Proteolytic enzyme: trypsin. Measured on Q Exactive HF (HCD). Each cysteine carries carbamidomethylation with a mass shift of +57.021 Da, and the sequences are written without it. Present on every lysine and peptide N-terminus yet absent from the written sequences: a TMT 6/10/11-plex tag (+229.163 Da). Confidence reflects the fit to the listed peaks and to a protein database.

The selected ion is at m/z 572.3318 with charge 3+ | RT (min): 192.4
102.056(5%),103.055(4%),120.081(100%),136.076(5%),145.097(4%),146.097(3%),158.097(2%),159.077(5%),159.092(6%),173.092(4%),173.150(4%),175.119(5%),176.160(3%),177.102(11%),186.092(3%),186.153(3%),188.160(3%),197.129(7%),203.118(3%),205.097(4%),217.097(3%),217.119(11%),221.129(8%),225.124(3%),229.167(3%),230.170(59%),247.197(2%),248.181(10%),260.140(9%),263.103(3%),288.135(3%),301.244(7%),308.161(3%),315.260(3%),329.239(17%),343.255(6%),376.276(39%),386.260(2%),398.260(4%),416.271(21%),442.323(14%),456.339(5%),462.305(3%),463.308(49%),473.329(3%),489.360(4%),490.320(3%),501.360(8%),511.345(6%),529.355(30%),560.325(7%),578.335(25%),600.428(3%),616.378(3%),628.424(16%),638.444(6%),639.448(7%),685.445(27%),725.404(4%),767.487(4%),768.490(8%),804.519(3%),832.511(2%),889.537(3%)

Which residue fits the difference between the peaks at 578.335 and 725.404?
The gap equals 147.069 and corresponds to phenylalanine (F), which has a residue mass of 147.068.

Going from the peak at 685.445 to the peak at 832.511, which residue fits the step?
For a gap of 147.066, the match is phenylalanine (F), with residue mass 147.068.

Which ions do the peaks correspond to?
y1 +K 376.276
y2 +S 463.308
y3 +D 578.335
y4 +F 725.404
b1 +V 329.239
b2 +S 416.271
b3 +L 529.355
b4 +V 628.424
b5 +G 685.445
b6 +F 832.511
b7 +G 889.537
y3-H2O 560.325
b2-H2O 398.260
b3-H2O 511.345
a1 301.244
a3 501.360
a4 600.428
a6 804.519
internal GT 159.077
internal GF-CO 177.102
internal GF 205.097
internal FD 263.103
immonium F 120.081
whole tag 230.170

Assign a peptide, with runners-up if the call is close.
VSLVGFGTFDSK
Reliability: 99%

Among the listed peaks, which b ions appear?
b1, b2, b3, b4, b5, b6 and b7.

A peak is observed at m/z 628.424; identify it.
Peak m/z 628.424 -> b4: the first 4 residues (VSLV), charge 1+.